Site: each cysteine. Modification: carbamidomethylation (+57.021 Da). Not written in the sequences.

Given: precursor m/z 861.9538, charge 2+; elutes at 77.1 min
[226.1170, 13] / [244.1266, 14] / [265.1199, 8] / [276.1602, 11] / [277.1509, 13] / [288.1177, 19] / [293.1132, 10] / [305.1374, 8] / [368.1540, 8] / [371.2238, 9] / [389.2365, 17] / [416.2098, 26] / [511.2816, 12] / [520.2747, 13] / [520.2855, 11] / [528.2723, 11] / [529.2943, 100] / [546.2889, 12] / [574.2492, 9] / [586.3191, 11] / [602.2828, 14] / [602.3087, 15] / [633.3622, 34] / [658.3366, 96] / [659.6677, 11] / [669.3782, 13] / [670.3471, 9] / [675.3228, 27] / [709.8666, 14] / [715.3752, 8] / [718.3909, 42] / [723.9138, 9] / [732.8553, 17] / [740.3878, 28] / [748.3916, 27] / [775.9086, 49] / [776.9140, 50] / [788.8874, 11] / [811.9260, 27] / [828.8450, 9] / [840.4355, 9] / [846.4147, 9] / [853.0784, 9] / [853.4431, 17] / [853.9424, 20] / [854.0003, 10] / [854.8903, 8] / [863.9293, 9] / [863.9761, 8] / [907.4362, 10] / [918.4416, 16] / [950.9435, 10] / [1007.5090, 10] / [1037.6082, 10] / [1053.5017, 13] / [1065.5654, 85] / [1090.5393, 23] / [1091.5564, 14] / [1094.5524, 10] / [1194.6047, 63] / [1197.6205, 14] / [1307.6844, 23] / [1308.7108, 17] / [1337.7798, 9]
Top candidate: TADKIEGFLDIMEIK (confident, 99%)
Modified residues: none | Molecular formula: C77H127N17O25S | Matched intensity: 57% | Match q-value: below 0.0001 | Precursor neutral mass: 1721.893 Da
Explained peaks: [(529.2943, "b5"), (658.3366, "b6"), (1065.5654, "y9"), (1194.6047, "y10"), (775.9086, "y13++"), (718.3909, "y12++"), (633.3622, "y5"), (748.3916, "y6"), (416.2098, "b4"), (1307.6844, "y11"), (1090.5393, "b10"), (853.9424, "precursor-NH3++ 13C"), (288.1177, "b3"), (389.2365, "y3"), (853.4431, "precursor-NH3++"), (602.3087, "b11++"), (244.1266, "int(DK)"), (709.8666, "y12-NH3++"), (520.2747, "y4"), (511.2816, "b5-H2O"), (788.8874, "b14++"), (371.2238, "y3-H2O")]

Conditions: The sample originates from Homo sapiens. Sample conditions: material: esophagogastric junction tissue. Enzyme: trypsin. The experiment used autoflex as its mass spectrometer.